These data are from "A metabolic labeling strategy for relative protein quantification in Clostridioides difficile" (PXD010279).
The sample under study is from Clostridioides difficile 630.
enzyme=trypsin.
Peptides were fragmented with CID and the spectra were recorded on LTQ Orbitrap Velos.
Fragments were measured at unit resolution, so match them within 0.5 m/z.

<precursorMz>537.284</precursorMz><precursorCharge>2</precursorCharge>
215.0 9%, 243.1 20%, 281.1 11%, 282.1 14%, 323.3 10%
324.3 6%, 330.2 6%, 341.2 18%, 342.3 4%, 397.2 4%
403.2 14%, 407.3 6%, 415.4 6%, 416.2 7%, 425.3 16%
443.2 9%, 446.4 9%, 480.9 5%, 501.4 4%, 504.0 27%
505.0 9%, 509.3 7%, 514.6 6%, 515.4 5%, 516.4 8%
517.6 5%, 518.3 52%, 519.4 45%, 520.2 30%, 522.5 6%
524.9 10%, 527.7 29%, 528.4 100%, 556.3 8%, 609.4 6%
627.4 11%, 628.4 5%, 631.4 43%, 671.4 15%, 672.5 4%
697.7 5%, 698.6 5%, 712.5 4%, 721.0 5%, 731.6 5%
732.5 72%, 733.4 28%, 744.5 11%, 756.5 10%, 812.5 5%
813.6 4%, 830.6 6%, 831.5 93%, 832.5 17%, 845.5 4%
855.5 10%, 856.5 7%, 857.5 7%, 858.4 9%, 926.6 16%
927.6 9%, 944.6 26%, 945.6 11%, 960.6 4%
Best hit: IESILDGNGR, 99%
Backbone bonds with an ion: 6 of 9
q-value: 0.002
Source protein: Phosphoglucosamine mutase (glmM, Q18CL0)
Position in protein: 399-408
Residues the ladder does not order: G7-R10
Ions assigned:
215.0 9% none, 243.1 20% b2, 281.1 11% none, 282.1 14% none, 323.3 10% none
324.3 6% none, 330.2 6% b3, 341.2 18% none, 342.3 4% none, 397.2 4% none
403.2 14% y4, 407.3 6% none, 415.4 6% a4, 416.2 7% y8++, 425.3 16% b4-H2O
443.2 9% b4, 446.4 9% none, 480.9 5% y9++, 501.4 4% none, 504.0 27% none
505.0 9% none, 509.3 7% none, 514.6 6% none, 515.4 5% none, 516.4 8% none
517.6 5% none, 518.3 52% y5, 519.4 45% none, 520.2 30% none, 522.5 6% none
524.9 10% none, 527.7 29% none, 528.4 100% parent-H2O++, 556.3 8% b5, 609.4 6% none
627.4 11% none, 628.4 5% none, 631.4 43% y6, 671.4 15% b6, 672.5 4% b6 isotope
697.7 5% none, 698.6 5% none, 712.5 4% none, 721.0 5% none, 731.6 5% none
732.5 72% none, 733.4 28% none, 744.5 11% y7, 756.5 10% none, 812.5 5% none
813.6 4% none, 830.6 6% none, 831.5 93% y8, 832.5 17% y8 isotope, 845.5 4% none
855.5 10% none, 856.5 7% none, 857.5 7% none, 858.4 9% none, 926.6 16% none
927.6 9% none, 944.6 26% none, 945.6 11% none, 960.6 4% y9